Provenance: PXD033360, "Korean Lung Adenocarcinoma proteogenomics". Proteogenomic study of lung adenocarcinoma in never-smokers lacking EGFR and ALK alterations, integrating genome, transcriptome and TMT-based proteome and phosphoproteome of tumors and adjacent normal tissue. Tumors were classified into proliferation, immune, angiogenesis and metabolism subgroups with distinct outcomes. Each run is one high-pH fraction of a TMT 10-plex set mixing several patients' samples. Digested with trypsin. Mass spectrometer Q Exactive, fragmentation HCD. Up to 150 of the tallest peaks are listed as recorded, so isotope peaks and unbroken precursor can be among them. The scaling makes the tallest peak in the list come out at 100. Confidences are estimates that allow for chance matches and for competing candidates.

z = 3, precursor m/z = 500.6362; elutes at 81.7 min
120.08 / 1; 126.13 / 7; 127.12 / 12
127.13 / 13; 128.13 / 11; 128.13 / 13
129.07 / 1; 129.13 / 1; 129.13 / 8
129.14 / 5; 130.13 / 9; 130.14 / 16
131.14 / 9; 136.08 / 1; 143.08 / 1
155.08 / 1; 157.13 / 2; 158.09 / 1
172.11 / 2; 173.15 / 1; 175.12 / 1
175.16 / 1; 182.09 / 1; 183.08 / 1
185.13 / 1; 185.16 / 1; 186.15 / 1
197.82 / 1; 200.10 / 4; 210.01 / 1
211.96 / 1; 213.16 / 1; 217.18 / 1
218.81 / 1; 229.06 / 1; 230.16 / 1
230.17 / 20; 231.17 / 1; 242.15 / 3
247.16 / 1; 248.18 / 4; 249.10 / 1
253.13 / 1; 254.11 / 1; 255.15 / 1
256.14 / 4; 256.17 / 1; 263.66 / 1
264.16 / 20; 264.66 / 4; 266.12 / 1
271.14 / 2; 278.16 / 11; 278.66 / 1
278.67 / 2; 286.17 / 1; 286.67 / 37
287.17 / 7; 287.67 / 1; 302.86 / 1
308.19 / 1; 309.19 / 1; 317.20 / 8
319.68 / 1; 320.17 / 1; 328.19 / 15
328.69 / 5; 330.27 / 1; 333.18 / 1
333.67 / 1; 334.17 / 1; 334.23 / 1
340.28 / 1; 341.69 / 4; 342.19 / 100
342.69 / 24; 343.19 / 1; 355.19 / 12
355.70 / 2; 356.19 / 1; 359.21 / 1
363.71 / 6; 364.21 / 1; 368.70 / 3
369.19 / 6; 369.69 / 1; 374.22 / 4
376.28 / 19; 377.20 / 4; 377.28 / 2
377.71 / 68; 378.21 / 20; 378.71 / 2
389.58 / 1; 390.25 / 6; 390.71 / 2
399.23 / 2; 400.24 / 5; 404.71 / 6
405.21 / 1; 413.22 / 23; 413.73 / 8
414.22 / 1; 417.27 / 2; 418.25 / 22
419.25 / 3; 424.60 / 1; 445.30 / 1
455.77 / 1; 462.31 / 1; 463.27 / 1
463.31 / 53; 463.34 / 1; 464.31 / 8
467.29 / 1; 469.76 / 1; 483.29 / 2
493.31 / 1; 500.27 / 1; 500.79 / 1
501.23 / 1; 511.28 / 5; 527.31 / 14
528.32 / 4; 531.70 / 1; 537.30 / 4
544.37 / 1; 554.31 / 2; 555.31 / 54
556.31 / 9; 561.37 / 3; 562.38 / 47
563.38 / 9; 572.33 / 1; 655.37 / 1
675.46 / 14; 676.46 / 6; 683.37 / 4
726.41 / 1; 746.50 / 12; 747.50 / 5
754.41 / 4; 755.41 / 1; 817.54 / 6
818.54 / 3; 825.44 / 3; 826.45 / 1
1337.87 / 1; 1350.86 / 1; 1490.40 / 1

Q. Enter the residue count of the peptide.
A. 10 residues in total.

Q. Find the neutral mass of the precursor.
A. First m/z − 1.00728, then × 3: 1498.887 Da.

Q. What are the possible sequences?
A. [+229.1629]-STHQAAIVSK[+229.1629]
Certainty: high, 99%

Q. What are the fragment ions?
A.
m/z 126.13: reporter ion
m/z 127.12: reporter ion
m/z 127.13: reporter ion
m/z 128.13: reporter ion
m/z 128.13: reporter ion
m/z 129.13: reporter ion
m/z 129.13: reporter ion
m/z 129.14: reporter ion
m/z 130.13: reporter ion
m/z 130.14: reporter ion
m/z 131.14: reporter ion
m/z 143.08: int(AA)
m/z 157.13: int(AI-CO)
m/z 172.11: int(QA-CO)
m/z 185.13: int(AI)
m/z 185.16: int(IV-CO)
m/z 200.10: int(QA)
m/z 213.16: int(IV)
m/z 230.17: cleaved tag
m/z 231.17: cleaved tag M+1
m/z 256.17: int(AAI)
m/z 266.12: int(HQ)
m/z 271.14: int(QAA)
m/z 278.16: b3^2
m/z 278.66: b3^2 M+1
m/z 317.20: b1
m/z 333.18: b4-H2O^2
m/z 333.67: b4-NH3^2
m/z 334.17: b4-NH3^2 M+1
m/z 342.19: b4^2
m/z 342.69: b4^2 M+1
m/z 343.19: b4^2 M+2
m/z 368.70: b5-H2O^2
m/z 369.19: b5-NH3^2
m/z 369.69: b5-NH3^2 M+1
m/z 376.28: y1
m/z 377.28: y1 M+1
m/z 377.71: b5^2
m/z 378.21: b5^2 M+1
m/z 378.71: b5^2 M+2
m/z 390.25: a2
m/z 400.24: b2-H2O
m/z 404.71: b6-NH3^2
m/z 405.21: b6-NH3^2 M+1
m/z 413.22: b6^2
m/z 413.73: b6^2 M+1
m/z 414.22: b6^2 M+2
m/z 418.25: b2
m/z 419.25: b2 M+1
m/z 445.30: y2-H2O
m/z 463.31: y2
m/z 464.31: y2 M+1
m/z 469.76: b7^2
m/z 527.31: a3
m/z 528.32: a3 M+1
m/z 537.30: b3-H2O
m/z 544.37: y3-H2O
m/z 554.31: b9-NH3^2
m/z 555.31: b3
m/z 556.31: b3 M+1
m/z 562.38: y3
m/z 563.38: y3 M+1
m/z 655.37: a4
m/z 675.46: y4
m/z 676.46: y4 M+1
m/z 683.37: b4
m/z 726.41: a5
m/z 746.50: y5
m/z 747.50: y5 M+1
m/z 754.41: b5
m/z 755.41: b5 M+1
m/z 817.54: y6
m/z 818.54: y6 M+1
m/z 825.44: b6
m/z 826.45: b6 M+1

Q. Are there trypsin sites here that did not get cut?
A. It has none.

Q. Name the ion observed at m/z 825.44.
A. m/z 825.44 corresponds to b6, i.e. the first 6 residues (STHQAA), charge 1+.

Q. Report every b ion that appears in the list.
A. b1, b2, b3, b4, b5, b6 and b7.